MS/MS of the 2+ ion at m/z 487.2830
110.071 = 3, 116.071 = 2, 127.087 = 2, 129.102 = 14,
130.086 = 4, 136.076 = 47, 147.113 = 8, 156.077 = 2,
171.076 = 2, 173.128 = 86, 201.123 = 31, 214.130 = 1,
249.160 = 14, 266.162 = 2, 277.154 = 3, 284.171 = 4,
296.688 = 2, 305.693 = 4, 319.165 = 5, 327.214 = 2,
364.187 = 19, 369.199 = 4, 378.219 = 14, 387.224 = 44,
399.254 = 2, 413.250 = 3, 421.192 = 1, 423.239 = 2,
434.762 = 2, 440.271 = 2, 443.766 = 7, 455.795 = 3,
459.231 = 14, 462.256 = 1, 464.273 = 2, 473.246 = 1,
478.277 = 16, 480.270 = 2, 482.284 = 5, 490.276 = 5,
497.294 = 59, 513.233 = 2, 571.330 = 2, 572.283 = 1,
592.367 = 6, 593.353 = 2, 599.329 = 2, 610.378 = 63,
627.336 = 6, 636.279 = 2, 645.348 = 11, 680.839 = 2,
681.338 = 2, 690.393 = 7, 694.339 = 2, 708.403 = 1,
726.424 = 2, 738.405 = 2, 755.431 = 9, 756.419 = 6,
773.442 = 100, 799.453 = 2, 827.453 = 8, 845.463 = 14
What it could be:
1. SLYIGRHK: very strong
Mods: none; Chemical formula: C44H72N14O11; Precursor error: +1.0 ppm; Matched intensity: 81%; Bond coverage: 7 of 7; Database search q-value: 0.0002; From protein: Serum amyloid P-component (APCS, P02743); Position in protein: 91-98; Organism: Homo sapiens; Order not shown by the fragments: none
Peak identities:
110.071 = 3 <imm. H>, 116.071 = 2 <unknown>, 127.087 = 2 <unknown>, 129.102 = 14 <y1-H2O>,
130.086 = 4 <y1-NH3>, 136.076 = 47 <imm. Y>, 147.113 = 8 <y1>, 156.077 = 2 <unknown>,
171.076 = 2 <unknown>, 173.128 = 86 <a2>, 201.123 = 31 <b2>, 214.130 = 1 <int(GR)>,
249.160 = 14 <int(LY-CO)>, 266.162 = 2 <y2-H2O>, 277.154 = 3 <int(LY)>, 284.171 = 4 <y2>,
296.688 = 2 <unknown>, 305.693 = 4 <y5++>, 319.165 = 5 <unknown>, 327.214 = 2 <int(IGR)>,
364.187 = 19 <b3>, 369.199 = 4 <unknown>, 378.219 = 14 <unknown>, 387.224 = 44 <y6++>,
399.254 = 2 <unknown>, 413.250 = 3 <unknown>, 421.192 = 1 <unknown>, 423.239 = 2 <unknown>,
434.762 = 2 <unknown>, 440.271 = 2 <y3>, 443.766 = 7 <y7++>, 455.795 = 3 <unknown>,
459.231 = 14 <unknown>, 462.256 = 1 <unknown>, 464.273 = 2 <int(IGRH)>, 473.246 = 1 <unknown>,
478.277 = 16 <precursor-H2O++>, 480.270 = 2 <y4-NH3>, 482.284 = 5 <unknown>, 490.276 = 5 <int(YIGR)>,
497.294 = 59 <y4>, 513.233 = 2 <unknown>, 571.330 = 2 <unknown>, 572.283 = 1 <unknown>,
592.367 = 6 <unknown>, 593.353 = 2 <y5-NH3>, 599.329 = 2 <unknown>, 610.378 = 63 <y5>,
627.336 = 6 <unknown>, 636.279 = 2 <unknown>, 645.348 = 11 <unknown>, 680.839 = 2 <unknown>,
681.338 = 2 <unknown>, 690.393 = 7 <b6>, 694.339 = 2 <unknown>, 708.403 = 1 <unknown>,
726.424 = 2 <unknown>, 738.405 = 2 <unknown>, 755.431 = 9 <unknown>, 756.419 = 6 <y6-NH3>,
773.442 = 100 <y6>, 799.453 = 2 <a7>, 827.453 = 8 <b7>, 845.463 = 14 <unknown>

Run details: Source organism: Homo sapiens. Experimental condition: extract: HLA-I bound peptides (immunoprecipitation). Undigested sample; no protease applied. The measurements used Orbitrap Fusion Lumos as the mass spectrometer and HCD for fragmentation.